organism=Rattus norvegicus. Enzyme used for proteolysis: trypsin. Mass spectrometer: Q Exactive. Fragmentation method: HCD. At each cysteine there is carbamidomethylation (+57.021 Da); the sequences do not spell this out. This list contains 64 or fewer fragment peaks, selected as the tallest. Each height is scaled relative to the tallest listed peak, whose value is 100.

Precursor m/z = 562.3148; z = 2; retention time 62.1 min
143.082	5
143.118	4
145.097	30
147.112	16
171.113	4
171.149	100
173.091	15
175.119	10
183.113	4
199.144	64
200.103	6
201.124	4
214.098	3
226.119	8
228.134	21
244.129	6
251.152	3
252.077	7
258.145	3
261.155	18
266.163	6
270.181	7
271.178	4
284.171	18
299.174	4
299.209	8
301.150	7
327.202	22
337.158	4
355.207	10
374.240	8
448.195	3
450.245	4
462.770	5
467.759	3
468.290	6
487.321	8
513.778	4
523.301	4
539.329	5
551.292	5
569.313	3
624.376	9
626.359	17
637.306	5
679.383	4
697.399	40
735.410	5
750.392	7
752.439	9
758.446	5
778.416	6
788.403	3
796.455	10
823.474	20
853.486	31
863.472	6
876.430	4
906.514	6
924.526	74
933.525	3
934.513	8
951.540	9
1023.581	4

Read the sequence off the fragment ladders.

At charge 2+, a precursor m/z of 562.3148 gives a neutral mass of 1122.615 Da.

y series, C-terminal residue first, counted from water plus a proton (19.018):
y1 147.112: +128.094 = K
y2 261.155: +114.043 = N
y3 374.240: +113.085 = L/I
y4 487.321: +113.081 = L/I
y5 624.376: +137.055 = H
y6 752.439: +128.063 = Q
y7 823.474: +71.035 = A
y8 951.540: +128.066 = Q
Last y ion to MH+: 172.08 = maybe A + T; order not shown

b series, N-terminal residue first, counted from a proton (1.007):
b2 173.091: +172.084 = maybe A + T; order not shown
b3 301.150: +128.059 = Q
b ion 637.306: +336.156 = residues left unassigned
b ion 750.392: +113.086 = L/I
b ion 863.472: +113.080 = L/I
Last b -> MH+ - H2O (whole peptide): 242.14 = maybe E + L/I, or K + N; order not shown

Sequence with mass gaps: (172.084 Da)QAQHLLNK. Leu and Ile weigh the same, so both are written L.

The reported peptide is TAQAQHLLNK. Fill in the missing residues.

- TA: calculated 172.085, observed 172.084
Its calculated mass is 1122.615 Da, and the precursor gives 1122.615.

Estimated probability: 0.99
Fragment matches: {"a2": 145.097, "y1": 147.112, "b2": 173.091, "y2-NH3": 244.129, "y2": 261.155, "b3": 301.150, "y3": 374.240, "internal-AQHL": 450.245, "y8-NH3++": 467.759, "y4": 487.321, "y5": 624.376, "b6": 637.306, "y6-NH3": 735.410, "b7": 750.392, "y6": 752.439, "y7": 823.474, "b8": 863.472, "y8-NH3": 934.513, "y8": 951.540}